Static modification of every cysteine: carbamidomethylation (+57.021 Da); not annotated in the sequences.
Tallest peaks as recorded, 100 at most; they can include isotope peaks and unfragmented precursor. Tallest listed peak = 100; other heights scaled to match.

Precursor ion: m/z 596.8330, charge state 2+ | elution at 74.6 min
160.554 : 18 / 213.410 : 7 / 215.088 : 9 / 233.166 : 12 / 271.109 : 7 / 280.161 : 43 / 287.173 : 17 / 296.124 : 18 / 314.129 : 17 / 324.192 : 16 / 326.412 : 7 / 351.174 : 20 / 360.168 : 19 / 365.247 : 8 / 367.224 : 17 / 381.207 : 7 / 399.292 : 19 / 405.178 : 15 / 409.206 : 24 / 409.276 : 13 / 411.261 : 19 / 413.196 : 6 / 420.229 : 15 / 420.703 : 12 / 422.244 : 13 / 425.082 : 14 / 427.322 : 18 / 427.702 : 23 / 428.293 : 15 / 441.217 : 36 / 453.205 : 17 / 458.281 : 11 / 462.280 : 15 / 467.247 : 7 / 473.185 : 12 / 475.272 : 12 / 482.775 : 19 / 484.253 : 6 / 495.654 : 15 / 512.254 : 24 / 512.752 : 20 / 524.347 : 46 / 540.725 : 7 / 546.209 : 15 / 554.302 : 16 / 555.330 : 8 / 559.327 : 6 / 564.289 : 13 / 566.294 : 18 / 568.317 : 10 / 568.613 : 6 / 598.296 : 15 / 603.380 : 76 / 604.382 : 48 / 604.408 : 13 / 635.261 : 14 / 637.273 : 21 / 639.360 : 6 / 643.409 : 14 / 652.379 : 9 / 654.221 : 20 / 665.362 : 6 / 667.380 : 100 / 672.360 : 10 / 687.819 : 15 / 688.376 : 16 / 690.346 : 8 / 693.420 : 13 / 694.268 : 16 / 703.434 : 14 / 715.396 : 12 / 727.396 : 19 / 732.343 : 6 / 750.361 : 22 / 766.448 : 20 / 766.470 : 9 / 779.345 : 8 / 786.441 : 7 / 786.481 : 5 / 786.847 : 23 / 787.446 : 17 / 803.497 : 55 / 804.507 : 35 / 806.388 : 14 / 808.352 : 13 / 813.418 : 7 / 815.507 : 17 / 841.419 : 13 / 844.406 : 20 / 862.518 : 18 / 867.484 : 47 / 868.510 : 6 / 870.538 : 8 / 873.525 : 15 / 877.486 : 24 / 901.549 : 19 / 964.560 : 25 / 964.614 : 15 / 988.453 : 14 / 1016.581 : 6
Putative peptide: IDPTVLIFM[Oxidation]K
Estimated confidence: confident
PTMs: oxidation on M9
Bond coverage: 6 of 9
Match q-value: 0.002
Observed mass: 1191.651 Da
Matched peaks: 441.217 y3+ | 554.302 y4+ | 667.380 y5+ | 766.448 y6+ | 867.484 y7+ | 964.560 y8+ | 482.775 y8++ | 639.360 b6+ | 603.380 y5-CH4SO+ | 803.497 y7-CH4SO+ | 409.206 b4-H2O+ | 604.382 y5-CH4SO+ M+1 | 804.507 y7-CH4SO+ M+1

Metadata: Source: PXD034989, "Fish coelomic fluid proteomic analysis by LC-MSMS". Digestion was done with trypsin. Which instrument? timsTOF Pro.